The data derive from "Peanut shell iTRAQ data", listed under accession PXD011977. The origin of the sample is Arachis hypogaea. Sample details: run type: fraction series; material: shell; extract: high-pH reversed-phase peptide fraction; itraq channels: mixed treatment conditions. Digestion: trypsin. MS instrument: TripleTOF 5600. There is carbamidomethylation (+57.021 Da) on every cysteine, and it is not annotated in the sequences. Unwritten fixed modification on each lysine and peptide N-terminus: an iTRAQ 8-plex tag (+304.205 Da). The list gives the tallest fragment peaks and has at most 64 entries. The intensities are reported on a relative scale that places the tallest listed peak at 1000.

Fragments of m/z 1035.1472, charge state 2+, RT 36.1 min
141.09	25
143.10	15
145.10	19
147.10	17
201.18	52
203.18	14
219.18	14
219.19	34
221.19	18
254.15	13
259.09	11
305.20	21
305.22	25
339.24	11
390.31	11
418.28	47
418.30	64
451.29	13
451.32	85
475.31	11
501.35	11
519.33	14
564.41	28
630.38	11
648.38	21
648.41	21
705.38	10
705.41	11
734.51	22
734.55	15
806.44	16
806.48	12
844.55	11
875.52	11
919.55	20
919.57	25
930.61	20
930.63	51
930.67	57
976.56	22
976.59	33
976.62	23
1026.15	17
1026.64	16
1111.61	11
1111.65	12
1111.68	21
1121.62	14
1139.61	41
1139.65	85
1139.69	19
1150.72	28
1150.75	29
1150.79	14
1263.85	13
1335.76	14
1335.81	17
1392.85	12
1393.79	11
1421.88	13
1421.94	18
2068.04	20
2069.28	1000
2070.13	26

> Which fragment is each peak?
451.32  y1+ +K
564.41  y2+ +I
734.51  y4+ +GL
930.63  y6+ +PV
1150.72  y8+ +GY
1421.88  y11+ +GTL
418.30  b1+ +L
519.33  b2+ +T
648.38  b3+ +E
705.41  b4+ +G
919.55  b6+ +TL
976.56  b7+ +G
1139.61  b8+ +Y
1335.76  b10+ +PV
630.38  b3-H2O+
1121.62  b8-H2O+
390.31  a1+

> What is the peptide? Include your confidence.
LTEGTLGYPVGLIK (near certain, 99%)

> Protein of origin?
Benzyl alcohol O-benzoyltransferase (Ahy_A09g044343, A0A445BJY0), residues 327 to 340 (other genes whose proteins hold it: 2).

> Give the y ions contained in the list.
y1, y2, y4, y6, y8 and y11.

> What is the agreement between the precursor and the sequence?
Error +19.6 ppm vs. calculated m/z 1035.1270.

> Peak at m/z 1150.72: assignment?
m/z 1150.72, ion y8+, the last 8 residues (GYPVGLIK), charge 1+.